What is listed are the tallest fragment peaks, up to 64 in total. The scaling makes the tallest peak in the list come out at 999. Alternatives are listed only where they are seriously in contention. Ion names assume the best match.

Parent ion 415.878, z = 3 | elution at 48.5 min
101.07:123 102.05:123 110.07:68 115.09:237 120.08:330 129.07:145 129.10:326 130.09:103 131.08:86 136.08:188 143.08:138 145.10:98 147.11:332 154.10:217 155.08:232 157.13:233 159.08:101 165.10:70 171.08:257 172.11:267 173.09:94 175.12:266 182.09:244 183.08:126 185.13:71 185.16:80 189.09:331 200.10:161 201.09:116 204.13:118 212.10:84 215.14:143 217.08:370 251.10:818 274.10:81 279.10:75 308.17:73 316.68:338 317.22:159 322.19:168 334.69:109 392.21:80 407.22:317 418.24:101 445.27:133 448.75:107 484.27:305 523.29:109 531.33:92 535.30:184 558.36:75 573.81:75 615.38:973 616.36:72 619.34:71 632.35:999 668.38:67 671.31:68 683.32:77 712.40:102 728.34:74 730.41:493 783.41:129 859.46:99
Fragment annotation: 175.12 (y1 +R), 418.24 (y3 +KD), 531.33 (y4 +L), 668.38 (y5 +H), 334.69 (y5^2+), 783.41 (y6 +D), 392.21 (y6^2+), 448.75 (y7^2+ +I), 484.27 (y8^2+ +A), 279.10 (b2 +DY), 251.10 (a2), 110.07 (Imm-H), 136.08 (Imm-Y)
Leading candidate: DYAIDHLKDR, confident, 99%
Modified residues: none
Elemental formula: C54H84N16O18
Explained intensity: 19%
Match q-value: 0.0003
Residues the ladder does not order: D1-Y2, K8-D9
Another precursor seems to contribute: TDGLQGLK, 2+, precursor 416.23. Ions: 147.11 (y1), 217.08 (b2), 274.10 (b3), 317.22 (y3), 445.27 (y4), 558.36 (y5), 615.38 (y6), 730.41 (y7)

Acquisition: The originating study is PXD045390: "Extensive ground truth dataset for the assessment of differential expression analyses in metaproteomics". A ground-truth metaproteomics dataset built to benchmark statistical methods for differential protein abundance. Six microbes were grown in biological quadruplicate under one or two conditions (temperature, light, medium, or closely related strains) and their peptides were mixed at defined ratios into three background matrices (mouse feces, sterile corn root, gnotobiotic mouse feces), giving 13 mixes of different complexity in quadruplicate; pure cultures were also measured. The protein sample was treated with trypsin for digestion. Data were collected with HCD fragmentation on Orbitrap Exploris 480.